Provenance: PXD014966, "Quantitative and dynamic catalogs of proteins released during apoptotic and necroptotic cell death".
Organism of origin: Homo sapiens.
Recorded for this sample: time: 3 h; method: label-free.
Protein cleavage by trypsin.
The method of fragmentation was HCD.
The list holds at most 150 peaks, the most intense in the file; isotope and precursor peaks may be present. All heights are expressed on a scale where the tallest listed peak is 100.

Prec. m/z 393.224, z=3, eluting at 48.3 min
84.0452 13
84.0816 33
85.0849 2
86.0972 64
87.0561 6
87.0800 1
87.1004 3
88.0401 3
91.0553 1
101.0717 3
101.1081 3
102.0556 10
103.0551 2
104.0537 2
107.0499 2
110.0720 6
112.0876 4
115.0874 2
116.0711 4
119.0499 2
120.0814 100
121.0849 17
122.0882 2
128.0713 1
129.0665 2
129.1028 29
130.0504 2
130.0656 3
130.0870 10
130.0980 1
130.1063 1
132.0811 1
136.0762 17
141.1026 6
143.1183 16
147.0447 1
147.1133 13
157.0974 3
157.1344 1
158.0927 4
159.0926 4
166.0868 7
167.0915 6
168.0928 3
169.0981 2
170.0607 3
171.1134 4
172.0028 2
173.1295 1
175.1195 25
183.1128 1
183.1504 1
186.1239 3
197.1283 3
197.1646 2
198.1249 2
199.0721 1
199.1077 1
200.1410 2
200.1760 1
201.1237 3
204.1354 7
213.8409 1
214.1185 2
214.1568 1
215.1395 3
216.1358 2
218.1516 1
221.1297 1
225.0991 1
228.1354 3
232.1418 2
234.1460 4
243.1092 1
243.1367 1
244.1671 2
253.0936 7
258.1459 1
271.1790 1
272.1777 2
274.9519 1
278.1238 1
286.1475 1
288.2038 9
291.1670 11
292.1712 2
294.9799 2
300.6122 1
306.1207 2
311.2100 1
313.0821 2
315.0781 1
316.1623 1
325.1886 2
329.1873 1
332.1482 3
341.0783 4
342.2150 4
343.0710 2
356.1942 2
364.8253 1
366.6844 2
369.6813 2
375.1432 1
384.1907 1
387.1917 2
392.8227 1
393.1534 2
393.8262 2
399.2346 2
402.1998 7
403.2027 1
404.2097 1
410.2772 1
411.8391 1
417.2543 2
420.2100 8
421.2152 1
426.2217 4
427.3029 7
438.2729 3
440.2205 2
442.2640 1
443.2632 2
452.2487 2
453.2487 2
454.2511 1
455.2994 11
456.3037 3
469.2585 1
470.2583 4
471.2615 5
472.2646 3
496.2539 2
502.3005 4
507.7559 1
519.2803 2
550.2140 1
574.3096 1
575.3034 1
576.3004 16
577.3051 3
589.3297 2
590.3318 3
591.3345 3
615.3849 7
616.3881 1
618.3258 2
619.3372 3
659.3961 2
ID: KVNIFGVESGK [secure]
Calculated monoisotopic mass: 1176.6503 Da; Residues the ladder does not order: K1-N3
Assigned peaks: 147.1133: y1, 204.1354: y2, 291.1670: y3, 420.2100: y4, 519.2803: y5, 576.3004: y6, 342.2150: b3, 455.2994: b4, 659.3961: b6, 129.1028: y1-H2O, 130.0870: y1-NH3, 186.1239: y2-H2O, 402.1998: y4-H2O, 325.1886: b3-NH3, 438.2729: b4-NH3, 101.1081: a1, 200.1760: a2, 427.3029: a4, 157.0974: internal-GV, 200.1410: internal-NI-CO, 214.1185: internal-VN, 228.1354: internal-NI, 417.2543: internal-IFGV, 84.0452: immonium E-H2O, 84.0816: immonium K-NH3, 86.0972: immonium L/I, 87.0561: immonium N, 102.0556: immonium E, 120.0814: immonium F, 85.0849: immonium K-NH3 isotope, 87.1004: immonium L/I isotope, 121.0849: immonium F isotope, 122.0882: immonium F 2nd isotope, 292.1712: y3 isotope, 403.2027: y4-H2O isotope, 421.2152: y4 isotope, 456.3037: b4 isotope, 577.3051: y6 isotope